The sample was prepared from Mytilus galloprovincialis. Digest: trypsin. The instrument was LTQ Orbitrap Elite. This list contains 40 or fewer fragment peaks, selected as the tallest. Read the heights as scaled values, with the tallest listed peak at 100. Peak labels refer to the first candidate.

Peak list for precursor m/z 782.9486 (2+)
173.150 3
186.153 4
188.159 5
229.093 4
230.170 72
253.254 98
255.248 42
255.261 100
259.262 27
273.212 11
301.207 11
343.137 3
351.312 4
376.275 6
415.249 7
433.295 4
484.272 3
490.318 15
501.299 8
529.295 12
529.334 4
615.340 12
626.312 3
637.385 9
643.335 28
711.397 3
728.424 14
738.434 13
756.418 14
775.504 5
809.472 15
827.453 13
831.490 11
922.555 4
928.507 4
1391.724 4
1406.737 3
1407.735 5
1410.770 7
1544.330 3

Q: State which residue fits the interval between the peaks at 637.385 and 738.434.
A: It works out to 101.049, which fits threonine (T) (residue mass 101.048).

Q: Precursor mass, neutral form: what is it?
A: By the relation M = (m/z − 1.00728) × 2, M is 1563.883 Da.

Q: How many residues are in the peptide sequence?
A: 11 residues long.

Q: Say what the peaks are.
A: {"376.28": "y1 +K[+229.1629]", "433.30": "y2 +G", "490.32": "y3 +G", "637.39": "y4 +F", "738.43": "y5 +T", "809.47": "y6 +A", "922.56": "y7 +I", "301.21": "b1 +[+229.1629]-A", "415.25": "b2 +N", "529.30": "b3 +N", "643.34": "b4 +N", "756.42": "b5 +I", "827.45": "b6 +A", "928.51": "b7 +T", "626.31": "b4-NH3", "273.21": "a1", "501.30": "a3", "615.34": "a4", "728.42": "a5", "343.14": "int. NNN", "230.17": "cleaved tag"}

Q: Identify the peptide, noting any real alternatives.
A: [+229.1629]-ANNNIATFGGK[+229.1629] 99%

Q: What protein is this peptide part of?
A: Uncharacterized protein (MGAL_10B079475, A0A8B6GZT6), residues 127 to 137.

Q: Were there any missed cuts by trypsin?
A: There are none.